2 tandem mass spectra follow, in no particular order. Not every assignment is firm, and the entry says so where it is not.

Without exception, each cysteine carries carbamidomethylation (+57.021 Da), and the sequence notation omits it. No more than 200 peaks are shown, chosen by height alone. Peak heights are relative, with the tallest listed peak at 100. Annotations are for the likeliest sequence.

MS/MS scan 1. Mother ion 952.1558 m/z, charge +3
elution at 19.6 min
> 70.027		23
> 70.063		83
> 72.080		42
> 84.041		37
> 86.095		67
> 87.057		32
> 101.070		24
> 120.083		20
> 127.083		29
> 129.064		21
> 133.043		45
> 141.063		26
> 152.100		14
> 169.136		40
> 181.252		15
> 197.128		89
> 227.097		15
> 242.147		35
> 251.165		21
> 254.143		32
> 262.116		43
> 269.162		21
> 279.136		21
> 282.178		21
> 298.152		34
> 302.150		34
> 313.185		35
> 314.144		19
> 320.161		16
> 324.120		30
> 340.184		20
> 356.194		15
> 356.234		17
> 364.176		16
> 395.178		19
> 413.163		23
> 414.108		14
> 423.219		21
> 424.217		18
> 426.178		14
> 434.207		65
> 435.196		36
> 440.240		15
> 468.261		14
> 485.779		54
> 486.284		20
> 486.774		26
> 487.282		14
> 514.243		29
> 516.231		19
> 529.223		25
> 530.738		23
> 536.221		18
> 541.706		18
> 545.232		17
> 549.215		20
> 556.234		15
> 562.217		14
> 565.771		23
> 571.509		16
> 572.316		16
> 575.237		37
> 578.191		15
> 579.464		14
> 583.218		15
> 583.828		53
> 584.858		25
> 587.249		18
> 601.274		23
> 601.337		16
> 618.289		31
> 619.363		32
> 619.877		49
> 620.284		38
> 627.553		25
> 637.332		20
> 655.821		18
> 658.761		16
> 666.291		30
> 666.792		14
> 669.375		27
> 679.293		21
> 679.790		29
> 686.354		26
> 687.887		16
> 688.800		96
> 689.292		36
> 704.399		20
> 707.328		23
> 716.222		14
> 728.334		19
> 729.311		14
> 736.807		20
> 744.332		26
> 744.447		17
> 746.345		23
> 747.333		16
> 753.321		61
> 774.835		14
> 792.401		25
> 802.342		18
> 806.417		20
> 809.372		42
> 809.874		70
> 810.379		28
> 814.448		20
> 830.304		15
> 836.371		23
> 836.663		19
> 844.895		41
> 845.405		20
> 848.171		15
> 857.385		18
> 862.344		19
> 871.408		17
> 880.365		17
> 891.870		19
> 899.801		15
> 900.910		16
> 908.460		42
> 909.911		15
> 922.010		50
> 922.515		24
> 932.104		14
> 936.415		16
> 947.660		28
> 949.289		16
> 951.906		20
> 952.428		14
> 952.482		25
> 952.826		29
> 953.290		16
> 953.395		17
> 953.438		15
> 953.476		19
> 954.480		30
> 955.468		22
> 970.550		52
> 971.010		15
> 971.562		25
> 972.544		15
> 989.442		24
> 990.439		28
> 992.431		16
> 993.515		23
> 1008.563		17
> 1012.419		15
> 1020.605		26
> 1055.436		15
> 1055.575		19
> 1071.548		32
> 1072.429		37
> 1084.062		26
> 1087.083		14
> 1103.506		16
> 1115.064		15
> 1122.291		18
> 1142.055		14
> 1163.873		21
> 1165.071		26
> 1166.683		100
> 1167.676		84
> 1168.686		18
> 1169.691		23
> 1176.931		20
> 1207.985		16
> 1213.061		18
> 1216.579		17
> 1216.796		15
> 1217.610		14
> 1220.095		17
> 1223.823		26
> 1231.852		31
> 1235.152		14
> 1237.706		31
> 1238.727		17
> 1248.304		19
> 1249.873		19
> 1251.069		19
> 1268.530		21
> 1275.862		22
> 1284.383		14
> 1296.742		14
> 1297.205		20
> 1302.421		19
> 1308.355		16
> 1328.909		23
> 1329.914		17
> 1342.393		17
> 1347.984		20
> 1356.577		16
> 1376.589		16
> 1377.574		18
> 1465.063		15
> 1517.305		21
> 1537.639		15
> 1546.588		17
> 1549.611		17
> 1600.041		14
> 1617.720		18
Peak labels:
70.063 imm(P)
72.080 imm(V)
86.095 imm(L/I)
87.057 imm(N)
101.070 imm(Q)
120.083 imm(F)
133.043 imm(C(cam))
302.150 b3-H2O
313.185 internal QLA
320.161 b3
340.184 internal PEI
356.194 internal NIQ
434.207 b4
485.779 y9(2+)
486.284 y9(2+)+i
556.234 internal PSQDQ
601.274 b6-NH3
618.289 b6
619.363 y12(2+)
728.334 b7-H2O
729.311 b7-NH3
746.345 b7
970.550 y9
971.562 y9+i
989.442 b9
990.439 b9+i
1166.683 y11
1237.706 y12
1376.589 b12
1617.720 b14
Likeliest peptide: ATFNPSQDQCNIQLAPVPEIQSVAVK
P(correct): 90%
Chemical formula: C124H200N34O41S
Error: +4.4 ppm

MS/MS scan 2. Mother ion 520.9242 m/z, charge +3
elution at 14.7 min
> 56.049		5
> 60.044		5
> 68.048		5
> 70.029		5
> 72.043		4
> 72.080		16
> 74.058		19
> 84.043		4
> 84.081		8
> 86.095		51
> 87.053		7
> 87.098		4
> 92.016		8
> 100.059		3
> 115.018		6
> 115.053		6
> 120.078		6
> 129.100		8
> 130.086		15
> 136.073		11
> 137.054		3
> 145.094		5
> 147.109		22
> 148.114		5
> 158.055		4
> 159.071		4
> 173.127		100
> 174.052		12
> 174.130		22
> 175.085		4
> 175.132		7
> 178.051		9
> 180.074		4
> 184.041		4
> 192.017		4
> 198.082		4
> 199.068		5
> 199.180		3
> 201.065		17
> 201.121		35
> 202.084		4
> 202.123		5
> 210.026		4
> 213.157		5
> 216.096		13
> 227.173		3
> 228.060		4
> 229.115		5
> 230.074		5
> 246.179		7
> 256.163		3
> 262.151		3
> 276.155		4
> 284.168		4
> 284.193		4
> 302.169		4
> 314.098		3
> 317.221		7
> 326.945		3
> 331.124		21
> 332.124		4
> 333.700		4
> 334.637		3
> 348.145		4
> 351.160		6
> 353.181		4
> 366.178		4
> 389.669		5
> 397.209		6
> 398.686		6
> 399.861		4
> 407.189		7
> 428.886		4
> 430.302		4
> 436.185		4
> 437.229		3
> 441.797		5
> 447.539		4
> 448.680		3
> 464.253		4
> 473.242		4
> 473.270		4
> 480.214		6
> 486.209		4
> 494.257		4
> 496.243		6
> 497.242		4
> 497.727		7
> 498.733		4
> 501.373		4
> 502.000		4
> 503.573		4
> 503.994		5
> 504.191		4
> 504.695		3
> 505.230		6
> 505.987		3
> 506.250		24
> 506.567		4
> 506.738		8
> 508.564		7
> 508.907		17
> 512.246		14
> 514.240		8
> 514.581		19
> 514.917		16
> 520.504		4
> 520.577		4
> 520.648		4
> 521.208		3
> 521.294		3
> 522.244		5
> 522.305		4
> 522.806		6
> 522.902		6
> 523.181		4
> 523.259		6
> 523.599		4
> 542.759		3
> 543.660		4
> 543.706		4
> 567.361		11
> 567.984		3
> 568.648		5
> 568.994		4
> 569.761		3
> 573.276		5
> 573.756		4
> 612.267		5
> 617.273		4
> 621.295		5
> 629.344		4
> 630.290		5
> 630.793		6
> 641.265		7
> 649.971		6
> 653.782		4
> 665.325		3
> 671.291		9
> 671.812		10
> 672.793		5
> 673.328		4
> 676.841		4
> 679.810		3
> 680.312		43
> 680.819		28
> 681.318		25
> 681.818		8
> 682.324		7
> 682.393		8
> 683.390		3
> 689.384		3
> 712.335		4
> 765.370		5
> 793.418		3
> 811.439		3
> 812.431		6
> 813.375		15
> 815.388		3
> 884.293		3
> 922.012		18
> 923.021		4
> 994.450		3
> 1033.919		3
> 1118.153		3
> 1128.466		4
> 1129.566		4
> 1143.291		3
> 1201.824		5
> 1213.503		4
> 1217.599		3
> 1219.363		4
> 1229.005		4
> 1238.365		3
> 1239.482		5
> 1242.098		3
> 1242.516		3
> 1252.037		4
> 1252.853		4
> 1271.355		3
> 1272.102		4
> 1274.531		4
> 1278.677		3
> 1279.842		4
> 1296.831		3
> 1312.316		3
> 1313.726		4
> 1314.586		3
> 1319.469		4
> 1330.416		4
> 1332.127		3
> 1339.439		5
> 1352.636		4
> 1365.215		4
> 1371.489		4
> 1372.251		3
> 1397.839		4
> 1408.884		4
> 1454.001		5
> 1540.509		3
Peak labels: no assignments
Likeliest peptide: unassigned

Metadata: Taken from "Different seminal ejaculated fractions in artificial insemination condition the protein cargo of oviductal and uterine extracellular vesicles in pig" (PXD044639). Derived from Sus scrofa domesticus. The sample: strain: Large White x Landrace crossbred sows; time: day 6 after onset of estrus or insemination; method: Agilent 6550 Q-TOF, reversed-phase C18, positive ESI, auto MS/MS. enzyme=trypsin. The peptide ions were fragmented by CID.